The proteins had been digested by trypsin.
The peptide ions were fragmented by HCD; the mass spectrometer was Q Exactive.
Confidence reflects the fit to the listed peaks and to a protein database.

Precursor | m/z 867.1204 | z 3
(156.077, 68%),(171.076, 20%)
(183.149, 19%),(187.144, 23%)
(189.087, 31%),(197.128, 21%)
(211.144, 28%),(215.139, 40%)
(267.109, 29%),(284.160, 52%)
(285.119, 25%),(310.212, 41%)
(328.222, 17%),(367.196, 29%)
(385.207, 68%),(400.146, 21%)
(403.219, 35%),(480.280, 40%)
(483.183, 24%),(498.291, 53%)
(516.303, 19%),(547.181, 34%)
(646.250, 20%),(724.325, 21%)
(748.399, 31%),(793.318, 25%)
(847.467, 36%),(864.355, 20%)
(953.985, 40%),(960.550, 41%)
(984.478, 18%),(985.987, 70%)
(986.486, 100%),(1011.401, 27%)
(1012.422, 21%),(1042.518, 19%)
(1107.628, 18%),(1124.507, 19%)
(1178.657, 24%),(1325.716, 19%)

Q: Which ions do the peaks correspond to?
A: 156.077 [y1], 171.076 [b2-H2O], 183.149 [int(IP-CO)], 187.144 [int(TL-CO)], 189.087 [b2], 197.128 [int(TL-H2O)], 211.144 [int(IP)], 215.139 [int(TL)], 267.109 [y2-H2O], 284.160 [b3-H2O], 285.119 [y2], 310.212 [int(LTL-H2O)], 328.222 [int(LTL)], 385.207 [b4-H2O], 400.146 [y3], 403.219 [b4], 483.183 [y4-CH4SO], 498.291 [b5-H2O], 516.303 [b5], 547.181 [y4], 646.250 [y5], 793.318 [y6], 864.355 [y7], 953.985 [y17-CH4SO++], 985.987 [y17++], 986.486 [y17++ isotope], 1124.507 [y9]

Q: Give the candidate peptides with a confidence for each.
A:
* STLTLIPLLGTHEVIFAFVM[Oxidation]DEH, probability 0.99

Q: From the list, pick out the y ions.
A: y1, y2, y3, y4, y5, y6, y7, y9 and y17.

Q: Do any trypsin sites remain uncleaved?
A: It has none.

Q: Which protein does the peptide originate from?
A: Glucagon-like peptide 1 receptor (Glp1r, P32301), residues 352 to 374; number of other genes with the same peptide: 1.

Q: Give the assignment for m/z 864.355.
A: m/z 864.355: y7, the last 7 residues (AFVMDEH), charge 1+.